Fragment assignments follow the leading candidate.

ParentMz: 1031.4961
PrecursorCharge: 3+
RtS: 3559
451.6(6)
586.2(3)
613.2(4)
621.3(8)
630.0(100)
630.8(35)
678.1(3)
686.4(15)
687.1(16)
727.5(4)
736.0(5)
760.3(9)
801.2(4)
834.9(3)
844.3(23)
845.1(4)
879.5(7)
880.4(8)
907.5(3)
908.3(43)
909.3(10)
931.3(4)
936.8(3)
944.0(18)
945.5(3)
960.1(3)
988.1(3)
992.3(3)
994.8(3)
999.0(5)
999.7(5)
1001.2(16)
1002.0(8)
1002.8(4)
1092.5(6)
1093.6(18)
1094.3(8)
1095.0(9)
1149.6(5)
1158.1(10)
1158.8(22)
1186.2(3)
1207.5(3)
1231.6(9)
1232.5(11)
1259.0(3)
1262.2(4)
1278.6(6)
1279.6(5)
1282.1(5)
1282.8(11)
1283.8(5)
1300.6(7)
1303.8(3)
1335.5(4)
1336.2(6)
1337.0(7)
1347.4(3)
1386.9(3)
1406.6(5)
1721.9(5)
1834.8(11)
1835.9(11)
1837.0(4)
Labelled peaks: 630.0 is y9++ | 908.3 is y15++ | 844.3 is y13++ | 1093.6 is y19++ | 944.0 is y16++ | 1001.2 is y17++ | 686.4 is y10++ | 1835.9 is b18 M+1 | 1834.8 is b18 | 1158.1 is y20++ | 1231.6 is y21++ | 760.3 is b7-H2O | 879.5 is y14++ | 1092.5 is b10 | 1278.6 is b12 | 1721.9 is b17 | 736.0 is y11++ | 1406.6 is b14 | 1279.6 is b12 M+1 | 1282.1 is y22++ | 613.2 is b6-H2O | 1335.5 is b13 | 1207.5 is b11
Candidates, best first:
* (ac)-GDADETFENADAGASEVIPMEAGQIRK(tmt) [99%]
Modifications: acetylation on the N-terminus and a TMT 6/10/11-plex tag on K27; Formula: C127[13C]4H207N34[15N]O49S; Monoisotopic mass: 3091.4607 Da; Precursor mass error: +1.9 ppm; Matched intensity: 56%; Backbone bonds with an ion: 12 of 26; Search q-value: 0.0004; Source protein: Eukaryotic translation initiation factor 5A (PECAL_3P04850, A0A8J2SNG6); Order not fixed by the main ion series: G1-E5, N9-A10, S15-E16, P19-K27

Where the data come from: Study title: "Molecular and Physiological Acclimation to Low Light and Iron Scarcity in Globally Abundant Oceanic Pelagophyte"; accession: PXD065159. The sample was obtained from Pelagomonas calceolata. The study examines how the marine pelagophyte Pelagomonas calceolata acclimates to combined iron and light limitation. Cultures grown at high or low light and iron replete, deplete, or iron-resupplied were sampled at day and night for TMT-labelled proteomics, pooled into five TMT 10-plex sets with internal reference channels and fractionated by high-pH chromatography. Conditions of this sample: strain: CCMP1756; material: cells; medium: Aquil synthetic seawater; mixed conditions: iron replete, deplete and resupply at high and low light, day and night, plus pooled reference; fraction: 9. The proteins were cleaved with trypsin. The spectra come from LTQ Orbitrap Velos, and fragmentation was by CID. Fragments were measured at unit resolution, so match them within 0.5 m/z.